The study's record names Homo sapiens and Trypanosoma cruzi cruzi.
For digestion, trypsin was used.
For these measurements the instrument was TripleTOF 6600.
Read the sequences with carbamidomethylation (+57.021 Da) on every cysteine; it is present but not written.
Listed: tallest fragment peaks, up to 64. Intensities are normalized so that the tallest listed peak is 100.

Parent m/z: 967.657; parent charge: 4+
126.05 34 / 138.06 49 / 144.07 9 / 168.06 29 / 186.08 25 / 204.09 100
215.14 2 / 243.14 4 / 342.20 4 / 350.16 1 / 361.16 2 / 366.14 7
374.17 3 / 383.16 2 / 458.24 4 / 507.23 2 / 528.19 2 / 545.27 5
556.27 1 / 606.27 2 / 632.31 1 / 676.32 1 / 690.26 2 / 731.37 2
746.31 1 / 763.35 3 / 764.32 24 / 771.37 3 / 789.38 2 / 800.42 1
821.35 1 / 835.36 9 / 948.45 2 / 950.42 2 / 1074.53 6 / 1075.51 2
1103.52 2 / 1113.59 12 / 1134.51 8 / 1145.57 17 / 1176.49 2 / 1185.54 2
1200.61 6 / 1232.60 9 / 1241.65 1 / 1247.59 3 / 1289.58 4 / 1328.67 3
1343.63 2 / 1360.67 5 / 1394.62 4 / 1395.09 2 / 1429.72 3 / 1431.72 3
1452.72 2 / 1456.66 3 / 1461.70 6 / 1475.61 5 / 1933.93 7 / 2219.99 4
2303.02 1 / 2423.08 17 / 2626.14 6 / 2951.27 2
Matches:
* GDHNDSYALLGELAPCGSTDK, glycosylated (about 1648 Da of glycan, composition uncertain), 90%
Precursor neutral mass: 3866.599 Da
Peak assignments:
507.23 → y5
764.32 → y7
835.36 → y8
948.45 → y9
1134.51 → y11
1247.59 → y12
1360.67 → y13
1431.72 → y14
1456.66 → b14
746.31 → y7-H2O
1343.63 → y13-NH3
789.38 → y15-NH3 2+
138.06 → ox HexNAc fragment
144.07 → ox HexNAc fragment
168.06 → ox HexNAc-2H2O
186.08 → ox HexNAc-H2O
204.09 → ox HexNAc
366.14 → ox HexHexNAc
528.19 → ox Hex2HexNAc
1394.62 → Y3 2+
1475.61 → Y4 2+
2219.99 → Y0
2423.08 → Y1
2626.14 → Y2